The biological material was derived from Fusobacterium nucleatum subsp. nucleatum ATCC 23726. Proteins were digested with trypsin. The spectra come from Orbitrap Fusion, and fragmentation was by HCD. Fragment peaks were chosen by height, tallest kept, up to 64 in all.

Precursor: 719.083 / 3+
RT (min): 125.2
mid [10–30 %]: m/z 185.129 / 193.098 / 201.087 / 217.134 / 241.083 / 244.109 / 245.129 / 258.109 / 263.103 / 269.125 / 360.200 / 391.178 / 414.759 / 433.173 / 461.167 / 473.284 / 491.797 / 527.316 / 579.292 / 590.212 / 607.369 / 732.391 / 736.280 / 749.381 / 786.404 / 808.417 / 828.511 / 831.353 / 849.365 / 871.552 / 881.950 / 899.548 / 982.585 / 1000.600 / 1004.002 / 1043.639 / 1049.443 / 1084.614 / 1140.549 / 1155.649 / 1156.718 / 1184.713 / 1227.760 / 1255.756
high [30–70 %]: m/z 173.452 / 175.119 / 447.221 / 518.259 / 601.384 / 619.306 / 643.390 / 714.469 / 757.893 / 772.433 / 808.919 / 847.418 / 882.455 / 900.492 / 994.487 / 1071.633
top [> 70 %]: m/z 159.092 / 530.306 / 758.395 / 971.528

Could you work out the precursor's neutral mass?
With 1.00728 as the proton mass, (m/z − 1.00728) × 3 = 2154.227 Da.

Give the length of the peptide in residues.
The peptide is 20 residues long.

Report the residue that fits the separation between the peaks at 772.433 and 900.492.
Taking the difference yields 128.059, in agreement with glutamine (Q), residue mass 128.059.

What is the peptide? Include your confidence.
ARLFIINATALAQEIGLGQR
Probability correct: 99%
Lower-ranked matches: none

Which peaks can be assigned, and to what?
175.119: y1; 185.129: internal AL; 258.109: internal QE; 360.200: y3; 414.759: b7²⁺; 473.284: y4; 491.797: b9-H2O²⁺; 527.316: b10-H2O²⁺; 530.306: y5; 601.384: b5; 643.390: y6; 714.469: b6; 772.433: y7; 828.511: b7; 871.552: a8; 899.548: b8; 900.492: y8; 971.528: y9; 982.585: b9-H2O; 1000.600: b9; 1043.639: a10; 1071.633: b10; 1084.614: y10; 1155.649: y11; 1156.718: a11; 1184.713: b11; 1227.760: a12; 1255.756: b12

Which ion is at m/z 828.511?
That peak, m/z 828.511, is b7: the first 7 residues (ARLFIIN), charge 1+.

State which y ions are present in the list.
y1, y3, y4, y5, y6, y7, y8, y9, y10 and y11.